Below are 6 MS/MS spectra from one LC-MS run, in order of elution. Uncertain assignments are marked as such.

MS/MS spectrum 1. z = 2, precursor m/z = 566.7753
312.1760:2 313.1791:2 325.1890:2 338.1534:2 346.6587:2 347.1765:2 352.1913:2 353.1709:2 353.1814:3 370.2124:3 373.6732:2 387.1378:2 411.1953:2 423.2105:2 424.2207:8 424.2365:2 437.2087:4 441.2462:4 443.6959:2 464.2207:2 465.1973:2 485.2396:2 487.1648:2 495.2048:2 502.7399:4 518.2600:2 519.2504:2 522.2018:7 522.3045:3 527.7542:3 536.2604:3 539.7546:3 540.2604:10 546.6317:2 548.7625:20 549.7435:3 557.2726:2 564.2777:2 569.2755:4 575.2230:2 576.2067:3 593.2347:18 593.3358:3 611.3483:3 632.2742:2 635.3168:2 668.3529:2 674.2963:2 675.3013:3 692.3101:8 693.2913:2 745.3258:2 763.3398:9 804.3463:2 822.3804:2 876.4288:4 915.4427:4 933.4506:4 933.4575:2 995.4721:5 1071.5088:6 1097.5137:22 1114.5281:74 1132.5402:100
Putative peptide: QAGLAVAGEHR + an aluminium ion in place of three protons (+23.958 Da) (site open) - 90%
From protein: TonB accessory protein exbB (exbB, A0A0H3CAE9) | Position in protein: 168-178
Fragment matches:
312.1760 2 y2
313.1791 2 ?
325.1890 2 ?
338.1534 2 ?
346.6587 2 y6 2+
347.1765 2 ?
352.1913 2 b4-H2O
353.1709 2 ?
353.1814 3 b4-NH3
370.2124 3 b4
373.6732 2 ?
387.1378 2 ?
411.1953 2 ?
423.2105 2 ?
424.2207 8 b5-NH3
424.2365 2 ?
437.2087 4 ?
441.2462 4 b5
443.6959 2 ?
464.2207 2 ?
465.1973 2 ?
485.2396 2 ?
487.1648 2 ?
495.2048 2 ?
502.7399 4 y10 2+
518.2600 2 ?
519.2504 2 ?
522.2018 7 y4
522.3045 3 b6-H2O
527.7542 3 ?
536.2604 3 ?
539.7546 3 ?
540.2604 10 ?
546.6317 2 ?
548.7625 20 ?
549.7435 3 ?
557.2726 2 ?
564.2777 2 ?
569.2755 4 ?
575.2230 2 y5-H2O
576.2067 3 y5-NH3
593.2347 18 y5
593.3358 3 b7-H2O
611.3483 3 b7
632.2742 2 ?
635.3168 2 ?
668.3529 2 ?
674.2963 2 y6-H2O
675.3013 3 ?
692.3101 8 y6
693.2913 2 ?
745.3258 2 y7-H2O
763.3398 9 y7
804.3463 2 b9-NH3
822.3804 2 ?
876.4288 4 y8
915.4427 4 y9-H2O
933.4506 4 y9
933.4575 2 ?
995.4721 5 ?
1071.5088 6 ?
1097.5137 22 ?
1114.5281 74 ?
1132.5402 100 precursor

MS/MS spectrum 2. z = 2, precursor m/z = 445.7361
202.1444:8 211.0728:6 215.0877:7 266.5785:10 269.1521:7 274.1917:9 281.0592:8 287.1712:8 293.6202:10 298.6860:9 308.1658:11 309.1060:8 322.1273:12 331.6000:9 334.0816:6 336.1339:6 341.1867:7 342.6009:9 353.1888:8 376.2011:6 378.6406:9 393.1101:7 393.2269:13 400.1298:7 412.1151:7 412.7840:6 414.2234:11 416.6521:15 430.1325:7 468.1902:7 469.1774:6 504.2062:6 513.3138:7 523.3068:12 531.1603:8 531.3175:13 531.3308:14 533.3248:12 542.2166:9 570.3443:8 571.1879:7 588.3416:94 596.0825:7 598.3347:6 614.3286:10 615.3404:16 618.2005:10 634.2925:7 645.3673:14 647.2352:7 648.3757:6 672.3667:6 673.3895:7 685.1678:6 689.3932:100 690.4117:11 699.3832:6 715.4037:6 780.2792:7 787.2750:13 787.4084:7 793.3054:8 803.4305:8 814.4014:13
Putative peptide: SNTGSGLVR - 99%
Bond coverage: 6 of 8 | From protein: TonB-dependent receptor (CCNA_00210, A0A0H3C4Q2) | Position in protein: 348-356 | Peptide ends: one end was not made by the enzyme
Fragment matches:
202.1444 8 ?
211.0728 6 ?
215.0877 7 ?
266.5785 10 ?
269.1521 7 ?
274.1917 9 y2
281.0592 8 ?
287.1712 8 ?
293.6202 10 ?
298.6860 9 ?
308.1658 11 ?
309.1060 8 ?
322.1273 12 ?
331.6000 9 ?
334.0816 6 ?
336.1339 6 ?
341.1867 7 ?
342.6009 9 ?
353.1888 8 ?
376.2011 6 ?
378.6406 9 ?
393.1101 7 ?
393.2269 13 ?
400.1298 7 ?
412.1151 7 ?
412.7840 6 ?
414.2234 11 ?
416.6521 15 ?
430.1325 7 ?
468.1902 7 ?
469.1774 6 ?
504.2062 6 b6
513.3138 7 y5-H2O
523.3068 12 ?
531.1603 8 ?
531.3175 13 ?
531.3308 14 y5
533.3248 12 ?
542.2166 9 ?
570.3443 8 y6-H2O
571.1879 7 ?
588.3416 94 y6
596.0825 7 ?
598.3347 6 ?
614.3286 10 ?
615.3404 16 ?
618.2005 10 ?
634.2925 7 ?
645.3673 14 ?
647.2352 7 ?
648.3757 6 ?
672.3667 6 y7-NH3
673.3895 7 ?
685.1678 6 ?
689.3932 100 y7
690.4117 11 ?
699.3832 6 ?
715.4037 6 ?
780.2792 7 ?
787.2750 13 ?
787.4084 7 ?
793.3054 8 ?
803.4305 8 y8
814.4014 13 ?

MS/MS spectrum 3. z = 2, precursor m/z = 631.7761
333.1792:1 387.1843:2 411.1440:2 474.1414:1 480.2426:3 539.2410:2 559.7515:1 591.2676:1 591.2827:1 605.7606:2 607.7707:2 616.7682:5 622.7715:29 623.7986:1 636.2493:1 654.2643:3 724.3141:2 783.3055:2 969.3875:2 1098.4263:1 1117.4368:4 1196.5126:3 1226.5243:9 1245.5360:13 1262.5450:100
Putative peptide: SGIEKDEFGEK + an aluminium ion in place of three protons (+23.958 Da) (site open) - 75%
Fragment matches:
333.1792 1 y3
387.1843 2 ?
411.1440 2 b4
474.1414 1 ?
480.2426 3 y4
539.2410 2 b5
559.7515 1 y9 2+
591.2676 1 ?
591.2827 1 y5-H2O
605.7606 2 ?
607.7707 2 ?
616.7682 5 ?
622.7715 29 precursor-H2O 2+
623.7986 1 ?
636.2493 1 b6-H2O
654.2643 3 b6
724.3141 2 y6
783.3055 2 b7
969.3875 2 b9-H2O
1098.4263 1 b10-H2O
1117.4368 4 ?
1196.5126 3 ?
1226.5243 9 ?
1245.5360 13 ?
1262.5450 100 precursor

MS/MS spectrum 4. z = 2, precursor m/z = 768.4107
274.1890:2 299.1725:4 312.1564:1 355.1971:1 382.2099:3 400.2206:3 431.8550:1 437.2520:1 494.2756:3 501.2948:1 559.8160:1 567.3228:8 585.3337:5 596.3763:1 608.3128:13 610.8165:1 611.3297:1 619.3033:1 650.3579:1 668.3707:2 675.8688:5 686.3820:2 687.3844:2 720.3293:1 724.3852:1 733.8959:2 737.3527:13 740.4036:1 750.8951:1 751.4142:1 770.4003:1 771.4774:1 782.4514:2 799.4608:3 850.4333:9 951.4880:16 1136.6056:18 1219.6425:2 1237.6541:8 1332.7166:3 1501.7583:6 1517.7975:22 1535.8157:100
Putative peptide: ANLTK(cam)TLENGYVR - 90%
Bond coverage: 10 of 12 | From protein: TonB-dependent receptor (CCNA_03248, A0A0H3CB68) | Position in protein: 241-253
Fragment matches:
274.1890 2 y2
299.1725 4 b3
312.1564 1 ?
355.1971 1 ?
382.2099 3 b4-H2O
400.2206 3 b4
431.8550 1 ?
437.2520 1 y3
494.2756 3 y4
501.2948 1 ?
559.8160 1 ?
567.3228 8 b5-H2O
585.3337 5 b5
596.3763 1 ?
608.3128 13 y5
610.8165 1 y10-NH3 2+
611.3297 1 ?
619.3033 1 ?
650.3579 1 ?
668.3707 2 b6-H2O
675.8688 5 y11 2+
686.3820 2 b6
687.3844 2 ?
720.3293 1 y6-NH3
724.3852 1 y12-NH3 2+
733.8959 2 ?
737.3527 13 y6
740.4036 1 ?
750.8951 1 ?
751.4142 1 ?
770.4003 1 ?
771.4774 1 ?
782.4514 2 b7-NH3
799.4608 3 b7
850.4333 9 y7
951.4880 16 y8
1136.6056 18 y9
1219.6425 2 y10-H2O
1237.6541 8 y10
1332.7166 3 y11-H2O
1501.7583 6 ?
1517.7975 22 ?
1535.8157 100 precursor

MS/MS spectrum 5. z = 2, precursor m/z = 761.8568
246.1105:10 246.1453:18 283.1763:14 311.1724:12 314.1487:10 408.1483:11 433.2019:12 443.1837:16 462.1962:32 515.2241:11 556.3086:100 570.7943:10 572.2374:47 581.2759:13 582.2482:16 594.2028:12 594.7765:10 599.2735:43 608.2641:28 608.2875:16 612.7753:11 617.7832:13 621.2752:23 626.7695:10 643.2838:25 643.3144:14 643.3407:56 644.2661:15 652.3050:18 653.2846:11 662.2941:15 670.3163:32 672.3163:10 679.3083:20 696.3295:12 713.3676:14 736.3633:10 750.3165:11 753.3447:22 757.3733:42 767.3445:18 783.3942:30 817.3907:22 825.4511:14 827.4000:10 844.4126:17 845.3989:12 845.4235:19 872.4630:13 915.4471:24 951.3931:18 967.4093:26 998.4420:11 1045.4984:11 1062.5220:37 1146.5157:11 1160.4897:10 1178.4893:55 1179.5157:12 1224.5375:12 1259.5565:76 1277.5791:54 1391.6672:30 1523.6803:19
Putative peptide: GGSASTFASNSPGGVIN - 99%
Bond coverage: 8 of 16 | Peptide ends: one end was not made by the enzyme
Fragment matches:
246.1105 10 internal-SAS
246.1453 18 y2
283.1763 14 ?
311.1724 12 internal-PGGV
314.1487 10 ?
408.1483 11 ?
433.2019 12 ?
443.1837 16 b6-H2O
462.1962 32 ?
515.2241 11 ?
556.3086 100 y6
570.7943 10 ?
572.2374 47 ?
581.2759 13 ?
582.2482 16 ?
594.2028 12 ?
594.7765 10 ?
599.2735 43 ?
608.2641 28 b7
608.2875 16 ?
612.7753 11 ?
617.7832 13 ?
621.2752 23 ?
626.7695 10 ?
643.2838 25 ?
643.3144 14 ?
643.3407 56 y7
644.2661 15 ?
652.3050 18 ?
653.2846 11 ?
662.2941 15 ?
670.3163 32 ?
672.3163 10 ?
679.3083 20 b8
696.3295 12 ?
713.3676 14 ?
736.3633 10 ?
750.3165 11 ?
753.3447 22 precursor-NH3 2+
757.3733 42 y8
767.3445 18 ?
783.3942 30 ?
817.3907 22 ?
825.4511 14 ?
827.4000 10 y9-NH3
844.4126 17 y9
845.3989 12 ?
845.4235 19 y9 iso1
872.4630 13 ?
915.4471 24 y10
951.3931 18 ?
967.4093 26 b11
998.4420 11 ?
1045.4984 11 y11-NH3
1062.5220 37 y11
1146.5157 11 ?
1160.4897 10 b14-H2O
1178.4893 55 b14
1179.5157 12 ?
1224.5375 12 ?
1259.5565 76 b15-H2O
1277.5791 54 b15
1391.6672 30 y15-NH3
1523.6803 19 ?

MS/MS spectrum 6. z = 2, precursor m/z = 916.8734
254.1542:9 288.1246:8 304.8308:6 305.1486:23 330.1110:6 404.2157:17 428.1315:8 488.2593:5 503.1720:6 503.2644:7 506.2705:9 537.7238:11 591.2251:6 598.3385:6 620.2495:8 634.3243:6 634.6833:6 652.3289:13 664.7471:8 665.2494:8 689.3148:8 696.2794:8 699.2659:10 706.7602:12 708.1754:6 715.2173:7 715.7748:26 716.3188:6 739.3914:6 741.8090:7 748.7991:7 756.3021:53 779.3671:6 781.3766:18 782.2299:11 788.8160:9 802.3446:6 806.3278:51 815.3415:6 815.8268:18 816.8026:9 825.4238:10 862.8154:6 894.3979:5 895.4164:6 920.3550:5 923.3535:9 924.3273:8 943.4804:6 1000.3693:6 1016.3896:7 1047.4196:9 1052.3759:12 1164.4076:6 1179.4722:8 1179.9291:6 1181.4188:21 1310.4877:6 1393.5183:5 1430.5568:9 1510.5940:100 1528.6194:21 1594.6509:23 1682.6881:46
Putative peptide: YADNGSEDAEEFTVTAN - 85%
Bond coverage: 5 of 16 | From protein: Beta-barrel porin type 2 (CCNA_00162, A0A0H3C3X1) | Position in protein: 113-129 | Peptide ends: one end was not made by the enzyme
Fragment matches:
254.1542 9 ?
288.1246 8 y3-NH3
304.8308 6 ?
305.1486 23 y3
330.1110 6 ?
404.2157 17 y4
428.1315 8 ?
488.2593 5 ?
503.1720 6 ?
503.2644 7 ?
506.2705 9 ?
537.7238 11 ?
591.2251 6 ?
598.3385 6 ?
620.2495 8 ?
634.3243 6 y6-H2O
634.6833 6 ?
652.3289 13 y6
664.7471 8 ?
665.2494 8 ?
689.3148 8 ?
696.2794 8 ?
699.2659 10 ?
706.7602 12 ?
708.1754 6 ?
715.2173 7 ?
715.7748 26 ?
716.3188 6 ?
739.3914 6 ?
741.8090 7 ?
748.7991 7 ?
756.3021 53 ?
779.3671 6 ?
781.3766 18 y7
782.2299 11 ?
788.8160 9 ?
802.3446 6 ?
806.3278 51 ?
815.3415 6 ?
815.8268 18 ?
816.8026 9 ?
825.4238 10 ?
862.8154 6 ?
894.3979 5 ?
895.4164 6 ?
920.3550 5 ?
923.3535 9 b9
924.3273 8 ?
943.4804 6 ?
1000.3693 6 ?
1016.3896 7 ?
1047.4196 9 ?
1052.3759 12 b10
1164.4076 6 b11-NH3
1179.4722 8 ?
1179.9291 6 ?
1181.4188 21 b11
1310.4877 6 b12-H2O
1393.5183 5 ?
1430.5568 9 ?
1510.5940 100 b14-H2O
1528.6194 21 b14
1594.6509 23 ?
1682.6881 46 b16-H2O

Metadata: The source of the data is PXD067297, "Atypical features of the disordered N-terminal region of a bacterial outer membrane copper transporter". In terms of species, the sample is from Caulobacter vibrioides NA1000. The sample: strain: NA1000; medium: PYE. Proteolysis was carried out with trypsin. Spectrometer: timsTOF Pro.